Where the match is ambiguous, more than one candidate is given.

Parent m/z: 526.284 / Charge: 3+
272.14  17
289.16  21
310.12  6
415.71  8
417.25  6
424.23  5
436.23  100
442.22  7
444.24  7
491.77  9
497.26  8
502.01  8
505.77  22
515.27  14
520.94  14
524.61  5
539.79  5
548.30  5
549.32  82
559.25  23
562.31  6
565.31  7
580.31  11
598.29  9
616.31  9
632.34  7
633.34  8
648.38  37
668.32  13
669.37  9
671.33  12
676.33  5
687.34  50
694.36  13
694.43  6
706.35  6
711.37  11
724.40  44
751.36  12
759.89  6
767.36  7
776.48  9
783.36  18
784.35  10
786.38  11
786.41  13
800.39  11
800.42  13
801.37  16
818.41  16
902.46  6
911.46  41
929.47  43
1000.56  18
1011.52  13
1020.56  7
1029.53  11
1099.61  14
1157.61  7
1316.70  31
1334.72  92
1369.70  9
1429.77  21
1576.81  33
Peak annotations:
- 272.14: y3-NH3
- 289.16: y3
- 417.25: internal VIFG
- 436.23: y4
- 505.77: b9-H2O^2+
- 549.32: y5
- 562.31: b10-H2O^2+
- 580.31: y10-NH3^2+
- 632.34: y11^2+
- 648.38: y6
- 724.40: y13^2+
- 776.48: y7
- 783.36: b7-H2O
- 784.35: b7-NH3
- 801.37: b7
- 911.46: b8-H2O
- 929.47: b8
- 1020.56: y9
- 1316.70: y12-H2O
- 1334.72: y12
ID: ELASREDKVIFGGR
Confidence: very high
Other possibilities: n/a
Mods: none; Monoisotopic mass: 1575.8369 Da; Taxon: Escherichia coli; Order taken from the database: S4-R5, E6-D7, G12-R14

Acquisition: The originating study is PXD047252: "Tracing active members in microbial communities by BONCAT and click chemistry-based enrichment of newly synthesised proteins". The study's record names Saccharomyces cerevisiae and Escherichia coli str. K-12 substr. W3110. Sample conditions: extract: newly synthesised protein eluate (amino acid-blocked streptavidin beads). Enzyme: trypsin. The peptides were measured on Bruker Daltonics timsTOF series.